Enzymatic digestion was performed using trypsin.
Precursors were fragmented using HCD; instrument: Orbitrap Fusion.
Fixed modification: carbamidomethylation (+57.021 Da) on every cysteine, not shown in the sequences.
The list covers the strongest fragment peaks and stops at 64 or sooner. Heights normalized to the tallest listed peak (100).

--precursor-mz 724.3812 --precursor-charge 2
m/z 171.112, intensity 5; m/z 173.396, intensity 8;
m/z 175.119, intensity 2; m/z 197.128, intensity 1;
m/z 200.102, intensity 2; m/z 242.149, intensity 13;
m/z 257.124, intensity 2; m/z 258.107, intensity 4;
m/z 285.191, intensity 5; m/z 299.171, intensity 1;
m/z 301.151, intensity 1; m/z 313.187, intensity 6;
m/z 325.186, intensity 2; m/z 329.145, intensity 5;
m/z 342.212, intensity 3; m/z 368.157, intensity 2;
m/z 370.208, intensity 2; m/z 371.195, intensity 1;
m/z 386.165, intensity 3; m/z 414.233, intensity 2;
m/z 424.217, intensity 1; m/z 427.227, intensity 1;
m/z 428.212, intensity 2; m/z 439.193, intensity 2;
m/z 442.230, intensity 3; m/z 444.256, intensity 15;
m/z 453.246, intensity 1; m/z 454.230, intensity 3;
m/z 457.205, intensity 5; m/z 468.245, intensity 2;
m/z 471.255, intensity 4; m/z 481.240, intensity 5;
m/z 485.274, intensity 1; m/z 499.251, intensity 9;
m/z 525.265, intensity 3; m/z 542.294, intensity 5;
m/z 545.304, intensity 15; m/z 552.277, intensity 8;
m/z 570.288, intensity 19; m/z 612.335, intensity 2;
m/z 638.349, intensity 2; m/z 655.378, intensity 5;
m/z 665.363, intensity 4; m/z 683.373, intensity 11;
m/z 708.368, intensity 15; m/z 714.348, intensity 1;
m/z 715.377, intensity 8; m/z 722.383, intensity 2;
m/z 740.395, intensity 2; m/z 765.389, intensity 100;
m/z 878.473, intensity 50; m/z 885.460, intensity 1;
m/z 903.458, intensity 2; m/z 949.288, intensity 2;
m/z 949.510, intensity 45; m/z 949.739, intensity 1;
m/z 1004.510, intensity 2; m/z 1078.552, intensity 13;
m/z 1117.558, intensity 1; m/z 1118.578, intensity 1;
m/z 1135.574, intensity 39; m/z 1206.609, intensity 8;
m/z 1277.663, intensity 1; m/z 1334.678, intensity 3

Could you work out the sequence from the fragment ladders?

From precursor m/z 724.3812 and charge 2+, the neutral mass comes to 1446.748 Da.

y ladder (C-terminus first), start = water + proton (19.018):
y1 175.119: +156.101 = R
y 444.256: +269.137 = an unresolved gap
y 545.304: +101.048 = T
y 708.368: +163.064 = Y
y 765.389: +57.021 = G
y 878.473: +113.084 = L/I
y 949.510: +71.037 = A
y 1078.552: +129.042 = E
y 1135.574: +57.022 = G
y 1206.609: +71.035 = A
y 1334.678: +128.069 = maybe Q, or A + G; order not shown
End of the y ladder to MH+: 113.08 = L/I

b ladder as read from the N-terminus, with a proton (1.007) as the base:
b2 171.112: +170.105 = maybe A + V, or G + L/I; order not shown
b3 242.149: +71.037 = A
b4 313.187: +71.038 = A
b5 370.208: +57.021 = G
b6 499.251: +129.043 = E
b7 570.288: +71.037 = A
b8 683.373: +113.085 = L/I
b9 740.395: +57.022 = G
b10 903.458: +163.063 = Y
b11 1004.510: +101.052 = T

From b 171.112, y 1334.678 and the neutral mass: 57.03 = G

These singly charged ions give only part of the sequence: LGAAGEALGYT[gap 269.137]R. I and L are not distinguished.

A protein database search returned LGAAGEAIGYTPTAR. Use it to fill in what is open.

PTA weighs 269.138, for the gap of 269.137.
Its calculated mass is 1446.747 Da, and the precursor gives 1446.748.

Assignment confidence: 0.99
Assigned peaks:
m/z 171.112: b2
m/z 175.119: y1
m/z 200.102: internal GAA
m/z 242.149: b3
m/z 257.124: internal GAAG
m/z 258.107: internal AGE
m/z 285.191: a4
m/z 313.187: b4
m/z 329.145: internal AAGE
m/z 342.212: a5
m/z 370.208: b5
m/z 371.195: internal GEAI
m/z 427.227: y4-NH3
m/z 444.256: y4
m/z 471.255: a6
m/z 481.240: b6-H2O
m/z 499.251: b6
m/z 542.294: a7
m/z 545.304: y5
m/z 552.277: b7-H2O
m/z 570.288: b7
m/z 655.378: a8
m/z 665.363: b8-H2O
m/z 683.373: b8
m/z 708.368: y6
m/z 715.377: p-H2O²⁺
m/z 722.383: b9-H2O
m/z 740.395: b9
m/z 765.389: y7
m/z 878.473: y8
m/z 903.458: b10
m/z 949.510: y9
m/z 1004.510: b11
m/z 1078.552: y10
m/z 1117.558: y11-H2O
m/z 1135.574: y11
m/z 1206.609: y12
m/z 1334.678: y14